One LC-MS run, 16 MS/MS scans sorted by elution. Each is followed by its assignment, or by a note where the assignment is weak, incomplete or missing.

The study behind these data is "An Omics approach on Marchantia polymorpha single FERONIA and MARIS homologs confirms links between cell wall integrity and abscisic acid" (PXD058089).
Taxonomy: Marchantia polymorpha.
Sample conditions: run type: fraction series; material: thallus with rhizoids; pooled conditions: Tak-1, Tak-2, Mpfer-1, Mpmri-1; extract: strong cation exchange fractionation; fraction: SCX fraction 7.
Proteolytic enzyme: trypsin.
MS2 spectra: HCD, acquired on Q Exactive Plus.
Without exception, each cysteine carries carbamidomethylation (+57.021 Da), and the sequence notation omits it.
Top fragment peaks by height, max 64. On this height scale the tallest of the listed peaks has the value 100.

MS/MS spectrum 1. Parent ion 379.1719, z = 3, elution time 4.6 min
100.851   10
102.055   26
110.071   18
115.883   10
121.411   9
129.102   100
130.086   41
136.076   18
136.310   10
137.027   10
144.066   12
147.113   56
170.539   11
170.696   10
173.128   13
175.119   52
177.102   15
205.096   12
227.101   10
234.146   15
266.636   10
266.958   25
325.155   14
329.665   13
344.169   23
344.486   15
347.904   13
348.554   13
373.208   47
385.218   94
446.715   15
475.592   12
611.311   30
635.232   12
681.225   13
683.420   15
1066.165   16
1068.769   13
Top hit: unidentified

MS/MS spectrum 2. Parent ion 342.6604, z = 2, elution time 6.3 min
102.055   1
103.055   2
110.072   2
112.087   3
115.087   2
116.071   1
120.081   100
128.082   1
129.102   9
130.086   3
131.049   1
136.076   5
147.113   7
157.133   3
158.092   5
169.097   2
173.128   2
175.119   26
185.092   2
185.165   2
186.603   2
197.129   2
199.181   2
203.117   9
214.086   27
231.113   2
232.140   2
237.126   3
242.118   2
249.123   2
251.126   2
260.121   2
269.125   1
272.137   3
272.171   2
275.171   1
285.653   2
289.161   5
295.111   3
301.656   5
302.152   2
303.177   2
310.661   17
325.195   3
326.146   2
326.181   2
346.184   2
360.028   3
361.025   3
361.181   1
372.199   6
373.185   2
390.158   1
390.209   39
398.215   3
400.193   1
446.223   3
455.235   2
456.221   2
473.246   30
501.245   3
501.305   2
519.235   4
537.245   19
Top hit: not identified

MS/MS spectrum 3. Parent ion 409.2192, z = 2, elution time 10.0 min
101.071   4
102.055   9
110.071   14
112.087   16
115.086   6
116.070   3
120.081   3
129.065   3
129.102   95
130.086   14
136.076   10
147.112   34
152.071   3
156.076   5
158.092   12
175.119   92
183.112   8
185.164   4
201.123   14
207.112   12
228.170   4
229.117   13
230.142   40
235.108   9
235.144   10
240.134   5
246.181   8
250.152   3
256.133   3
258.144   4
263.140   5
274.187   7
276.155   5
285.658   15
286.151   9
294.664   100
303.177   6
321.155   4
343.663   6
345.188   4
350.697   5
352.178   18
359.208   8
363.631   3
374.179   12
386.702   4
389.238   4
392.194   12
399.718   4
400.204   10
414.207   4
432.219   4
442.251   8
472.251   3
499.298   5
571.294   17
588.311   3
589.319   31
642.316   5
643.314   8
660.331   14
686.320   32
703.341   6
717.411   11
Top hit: unknown

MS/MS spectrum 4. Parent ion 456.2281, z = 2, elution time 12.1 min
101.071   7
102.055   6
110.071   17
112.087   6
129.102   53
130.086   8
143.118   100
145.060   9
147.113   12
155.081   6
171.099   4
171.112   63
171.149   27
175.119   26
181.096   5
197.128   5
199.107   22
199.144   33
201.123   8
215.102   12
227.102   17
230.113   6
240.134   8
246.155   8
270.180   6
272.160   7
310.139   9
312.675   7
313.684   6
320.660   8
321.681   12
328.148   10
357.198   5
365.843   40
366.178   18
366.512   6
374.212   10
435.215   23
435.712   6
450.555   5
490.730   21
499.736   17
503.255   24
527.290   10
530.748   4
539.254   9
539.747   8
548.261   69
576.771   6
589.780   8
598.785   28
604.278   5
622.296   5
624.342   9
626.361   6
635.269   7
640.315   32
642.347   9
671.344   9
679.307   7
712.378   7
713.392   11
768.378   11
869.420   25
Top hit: no confident match

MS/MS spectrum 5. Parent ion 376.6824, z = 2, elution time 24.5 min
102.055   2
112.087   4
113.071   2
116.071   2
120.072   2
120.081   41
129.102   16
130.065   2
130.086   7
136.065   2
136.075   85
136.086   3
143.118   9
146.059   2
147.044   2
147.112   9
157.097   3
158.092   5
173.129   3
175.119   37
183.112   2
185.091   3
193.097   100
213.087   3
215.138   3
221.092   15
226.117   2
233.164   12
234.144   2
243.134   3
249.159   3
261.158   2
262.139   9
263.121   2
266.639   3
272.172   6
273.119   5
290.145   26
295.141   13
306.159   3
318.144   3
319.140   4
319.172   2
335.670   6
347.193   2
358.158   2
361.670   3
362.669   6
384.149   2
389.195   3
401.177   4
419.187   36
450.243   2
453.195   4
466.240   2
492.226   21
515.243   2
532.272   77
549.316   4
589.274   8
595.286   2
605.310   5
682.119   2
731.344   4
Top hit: unassigned

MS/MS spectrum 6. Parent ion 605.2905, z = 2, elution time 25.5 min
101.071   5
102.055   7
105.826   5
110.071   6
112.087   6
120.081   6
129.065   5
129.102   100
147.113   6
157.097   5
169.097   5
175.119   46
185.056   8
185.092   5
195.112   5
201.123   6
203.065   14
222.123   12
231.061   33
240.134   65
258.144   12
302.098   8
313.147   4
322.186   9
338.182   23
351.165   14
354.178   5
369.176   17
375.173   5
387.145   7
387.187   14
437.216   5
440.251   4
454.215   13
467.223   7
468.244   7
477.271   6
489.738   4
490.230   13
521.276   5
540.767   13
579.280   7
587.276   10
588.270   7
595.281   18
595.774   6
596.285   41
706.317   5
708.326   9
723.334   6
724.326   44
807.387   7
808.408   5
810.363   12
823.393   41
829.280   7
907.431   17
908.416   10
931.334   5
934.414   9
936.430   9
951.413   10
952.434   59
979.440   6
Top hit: TVGEEDFGLSR (0.35)
Matched peaks:
- E immonium, 102.055
- R-17 immonium, 112.087
- F immonium, 120.081
- y1, 175.119
- b2, 201.123
- b3-18, 240.134
- b3, 258.144
- b4-18, 369.176
- b4, 387.187
- p-18^2+, 596.285
- y7, 823.393
- y8, 952.434

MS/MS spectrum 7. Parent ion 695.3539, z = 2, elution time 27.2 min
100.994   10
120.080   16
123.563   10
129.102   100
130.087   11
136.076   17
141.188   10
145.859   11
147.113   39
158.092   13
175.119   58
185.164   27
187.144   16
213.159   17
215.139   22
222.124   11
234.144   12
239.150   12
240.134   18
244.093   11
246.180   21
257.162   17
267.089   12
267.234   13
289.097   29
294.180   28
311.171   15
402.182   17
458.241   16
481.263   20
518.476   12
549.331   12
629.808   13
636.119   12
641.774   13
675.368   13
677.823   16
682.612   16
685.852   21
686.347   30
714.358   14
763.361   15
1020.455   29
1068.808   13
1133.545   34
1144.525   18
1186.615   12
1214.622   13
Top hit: none found

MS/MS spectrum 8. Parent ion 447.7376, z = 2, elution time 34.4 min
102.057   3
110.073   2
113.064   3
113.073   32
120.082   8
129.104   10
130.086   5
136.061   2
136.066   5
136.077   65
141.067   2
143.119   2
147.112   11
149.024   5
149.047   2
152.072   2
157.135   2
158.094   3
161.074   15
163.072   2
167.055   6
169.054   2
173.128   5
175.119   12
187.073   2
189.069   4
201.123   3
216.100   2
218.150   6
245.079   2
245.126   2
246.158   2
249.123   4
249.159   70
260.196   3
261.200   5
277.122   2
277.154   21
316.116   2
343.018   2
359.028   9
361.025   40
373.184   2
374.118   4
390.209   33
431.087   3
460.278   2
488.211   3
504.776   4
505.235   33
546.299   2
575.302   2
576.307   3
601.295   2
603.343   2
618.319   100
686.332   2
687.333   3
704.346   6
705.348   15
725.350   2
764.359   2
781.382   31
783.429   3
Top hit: LYLDSQR (0.75); or LYLDQSR (0.15)
Matched peaks under the best match:
- Y immonium, 136.077
- y1-17, 158.094
- y1, 175.119
- a2, 249.159
- b2, 277.154
- y3-17, 373.184
- y3, 390.209
- y4-17, 488.211
- y4, 505.235
- y5-17, 601.295
- y5, 618.319
- y6-17, 764.359
- y6, 781.382

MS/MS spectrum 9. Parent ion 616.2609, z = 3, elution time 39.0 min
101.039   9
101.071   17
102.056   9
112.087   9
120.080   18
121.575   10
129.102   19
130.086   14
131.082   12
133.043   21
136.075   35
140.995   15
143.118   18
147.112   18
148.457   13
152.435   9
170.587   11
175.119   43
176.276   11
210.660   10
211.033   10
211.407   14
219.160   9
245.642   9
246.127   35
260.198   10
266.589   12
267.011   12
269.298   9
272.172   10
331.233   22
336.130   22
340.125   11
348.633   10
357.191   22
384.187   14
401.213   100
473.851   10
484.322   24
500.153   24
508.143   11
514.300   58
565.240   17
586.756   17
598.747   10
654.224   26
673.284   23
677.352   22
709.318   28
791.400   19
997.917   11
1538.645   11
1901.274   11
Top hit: SDHCPGCQNNYLPER (0.95)
Mass error: +4.7 ppm | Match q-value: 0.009 | Stretches of unproven order: S1-H3, P5-G6, C7-N9, P13-E14
Matched peaks:
- Q immonium, 101.071
- E immonium, 102.056
- R-17 immonium, 112.087
- C(cam) immonium, 133.043
- Y immonium, 136.075
- y1, 175.119
- b3, 340.125
- y3-17, 384.187
- y3, 401.213
- b4, 500.153
- y4, 514.300
- b6, 654.224
- y5, 677.352
- y6, 791.400

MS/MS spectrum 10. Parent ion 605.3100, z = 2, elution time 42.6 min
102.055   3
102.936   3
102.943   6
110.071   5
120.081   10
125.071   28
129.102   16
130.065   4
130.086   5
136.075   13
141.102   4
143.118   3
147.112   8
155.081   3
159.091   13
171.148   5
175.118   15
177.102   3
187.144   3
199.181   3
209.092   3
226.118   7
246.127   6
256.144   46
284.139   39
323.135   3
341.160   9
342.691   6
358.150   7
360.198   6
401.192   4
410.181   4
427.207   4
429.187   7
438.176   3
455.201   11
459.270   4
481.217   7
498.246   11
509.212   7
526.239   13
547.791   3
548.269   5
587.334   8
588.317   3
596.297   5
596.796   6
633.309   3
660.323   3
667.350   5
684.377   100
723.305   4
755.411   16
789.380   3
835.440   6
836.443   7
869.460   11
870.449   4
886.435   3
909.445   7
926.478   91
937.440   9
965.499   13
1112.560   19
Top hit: none found

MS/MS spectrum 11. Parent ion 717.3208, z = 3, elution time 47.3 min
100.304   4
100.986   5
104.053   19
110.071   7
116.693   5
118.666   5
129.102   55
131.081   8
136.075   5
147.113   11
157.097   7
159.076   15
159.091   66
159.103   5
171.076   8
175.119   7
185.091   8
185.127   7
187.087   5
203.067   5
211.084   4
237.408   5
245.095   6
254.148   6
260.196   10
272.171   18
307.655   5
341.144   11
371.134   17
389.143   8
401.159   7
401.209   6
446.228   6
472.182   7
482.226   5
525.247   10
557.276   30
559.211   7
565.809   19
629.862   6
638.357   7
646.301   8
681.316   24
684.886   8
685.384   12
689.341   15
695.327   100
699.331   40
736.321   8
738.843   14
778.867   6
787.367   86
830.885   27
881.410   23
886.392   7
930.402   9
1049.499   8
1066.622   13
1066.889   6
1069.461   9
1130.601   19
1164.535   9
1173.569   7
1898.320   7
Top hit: DSWTSPSPGADGGYSKPGGGGGR (0.99)
Mass error: -2.6 ppm | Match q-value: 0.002 | Stretches of unproven order: D1-S2, P8-A10, G12-K16, P17-G22
Matched peaks:
- Y immonium, 136.075
- internal-SP-28, 157.097
- W immonium, 159.091
- y1, 175.119
- internal-SP, 185.091
- b2, 203.067
- internal-PGAD, 341.144
- b3-18, 371.134
- b3, 389.143
- b4-18, 472.182
- y7, 557.276
- b5-18, 559.211
- y16^2+, 695.327
- y17^2+, 738.843
- y18-17^2+, 778.867
- y18^2+, 787.367
- y19^2+, 830.885
- y20^2+, 881.410
- y12, 1049.499
- y13, 1164.535

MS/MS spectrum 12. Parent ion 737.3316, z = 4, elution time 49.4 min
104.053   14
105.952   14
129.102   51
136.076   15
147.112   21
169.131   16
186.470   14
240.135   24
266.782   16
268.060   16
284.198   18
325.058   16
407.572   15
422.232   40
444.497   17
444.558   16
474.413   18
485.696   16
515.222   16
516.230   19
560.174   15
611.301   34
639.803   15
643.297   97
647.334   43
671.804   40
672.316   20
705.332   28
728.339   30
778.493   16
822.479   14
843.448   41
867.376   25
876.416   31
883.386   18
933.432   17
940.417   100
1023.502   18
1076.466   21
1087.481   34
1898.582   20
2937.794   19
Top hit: none found

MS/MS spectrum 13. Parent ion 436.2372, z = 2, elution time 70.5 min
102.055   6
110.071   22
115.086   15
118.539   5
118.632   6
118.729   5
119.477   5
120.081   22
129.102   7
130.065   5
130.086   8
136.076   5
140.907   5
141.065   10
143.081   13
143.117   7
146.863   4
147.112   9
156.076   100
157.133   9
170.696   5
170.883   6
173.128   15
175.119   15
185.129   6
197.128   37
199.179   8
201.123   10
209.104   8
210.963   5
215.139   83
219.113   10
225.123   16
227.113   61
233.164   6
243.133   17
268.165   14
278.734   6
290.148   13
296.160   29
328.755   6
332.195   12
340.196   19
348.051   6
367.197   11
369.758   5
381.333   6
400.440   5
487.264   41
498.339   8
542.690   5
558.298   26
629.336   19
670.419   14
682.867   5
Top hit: no confident match

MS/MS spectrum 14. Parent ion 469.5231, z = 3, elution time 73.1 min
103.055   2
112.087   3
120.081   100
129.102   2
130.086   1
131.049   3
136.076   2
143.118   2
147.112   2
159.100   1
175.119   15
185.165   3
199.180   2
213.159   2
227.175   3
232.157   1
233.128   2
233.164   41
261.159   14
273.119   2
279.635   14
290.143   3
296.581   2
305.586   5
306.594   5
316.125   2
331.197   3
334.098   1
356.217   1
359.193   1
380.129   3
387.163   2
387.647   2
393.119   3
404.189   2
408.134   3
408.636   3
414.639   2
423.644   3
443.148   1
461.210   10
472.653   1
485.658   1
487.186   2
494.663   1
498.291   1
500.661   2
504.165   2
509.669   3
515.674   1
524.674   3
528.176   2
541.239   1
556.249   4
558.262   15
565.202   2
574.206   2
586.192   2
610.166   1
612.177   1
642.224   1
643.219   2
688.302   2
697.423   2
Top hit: unidentified

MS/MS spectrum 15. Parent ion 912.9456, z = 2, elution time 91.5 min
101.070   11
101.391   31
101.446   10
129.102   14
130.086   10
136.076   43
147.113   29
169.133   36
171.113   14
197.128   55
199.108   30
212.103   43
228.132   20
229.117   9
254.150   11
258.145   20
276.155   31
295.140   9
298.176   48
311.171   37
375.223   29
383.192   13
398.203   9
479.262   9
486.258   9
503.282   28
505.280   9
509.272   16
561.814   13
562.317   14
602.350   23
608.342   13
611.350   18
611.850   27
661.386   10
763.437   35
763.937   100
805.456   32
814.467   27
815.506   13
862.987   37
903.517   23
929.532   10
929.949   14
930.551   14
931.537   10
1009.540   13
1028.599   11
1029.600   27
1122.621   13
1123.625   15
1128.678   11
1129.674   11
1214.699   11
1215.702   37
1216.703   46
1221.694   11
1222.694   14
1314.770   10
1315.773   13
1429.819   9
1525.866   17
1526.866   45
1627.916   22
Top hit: no confident match
Some peaks fit a peptide that may have been co-isolated: VPTPNVSVVDLVVQVEK [z=2] - y1 147.113, b2 197.128, y2 276.155, b3 298.176, y3 375.223, y4 503.282, b5 509.272, y5 602.350, b6 608.342, y8 929.532, y9 1028.599, y11 1214.699

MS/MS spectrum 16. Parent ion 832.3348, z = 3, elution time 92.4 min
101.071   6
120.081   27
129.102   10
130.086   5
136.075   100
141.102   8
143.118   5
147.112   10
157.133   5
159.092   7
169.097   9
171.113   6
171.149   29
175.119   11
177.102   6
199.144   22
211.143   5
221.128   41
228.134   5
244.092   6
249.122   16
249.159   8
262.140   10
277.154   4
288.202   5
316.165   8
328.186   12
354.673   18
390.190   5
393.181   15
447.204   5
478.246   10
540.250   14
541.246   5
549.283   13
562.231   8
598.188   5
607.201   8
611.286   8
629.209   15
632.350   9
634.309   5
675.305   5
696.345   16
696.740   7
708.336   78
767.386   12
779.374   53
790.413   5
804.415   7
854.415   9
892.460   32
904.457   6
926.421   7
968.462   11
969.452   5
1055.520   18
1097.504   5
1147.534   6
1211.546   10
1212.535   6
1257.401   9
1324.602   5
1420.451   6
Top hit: unidentified